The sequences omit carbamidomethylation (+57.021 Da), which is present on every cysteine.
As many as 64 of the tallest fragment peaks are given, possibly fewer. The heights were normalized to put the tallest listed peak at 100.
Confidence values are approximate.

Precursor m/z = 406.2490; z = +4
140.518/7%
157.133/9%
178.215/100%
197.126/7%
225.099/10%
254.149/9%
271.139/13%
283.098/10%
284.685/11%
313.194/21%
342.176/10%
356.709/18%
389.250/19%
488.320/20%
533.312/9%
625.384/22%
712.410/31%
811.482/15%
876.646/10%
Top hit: LK[GG]ALGTLVSHVTLR
Posterior probability: 90%
Elemental formula: C72H128N22O20
Matched intensity: 47%
Bonds covered: 5 of 13
Protein: Stalled ribosome sensor GCN1 (GCN1, Q92616)
Protein positions: 913-926
Species: Homo sapiens
Neutral mass: 1620.967 Da
Order taken from the database: L1-L7, T12-R14
Fragment annotation: 389.250 [y3]; 488.320 [y4]; 625.384 [y5]; 313.194 [y5++]; 712.410 [y6]; 356.709 [y6++]; 811.482 [y7]; 533.312 [y10-NH3++]; 225.099 [internal SH]

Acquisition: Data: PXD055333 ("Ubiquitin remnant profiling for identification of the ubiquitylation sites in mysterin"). Sample: Homo sapiens. Recorded for this sample: strain: HEK293T; material: cells; genotype: mysterin RING finger and RZ finger mutant (H4014N/H4509A) overexpression; extract: K-ε-GG ubiquitin remnant peptide enrichment. Proteins were cut into peptides with trypsin. The instrument was Orbitrap Fusion Lumos, and the fragmentation method was HCD.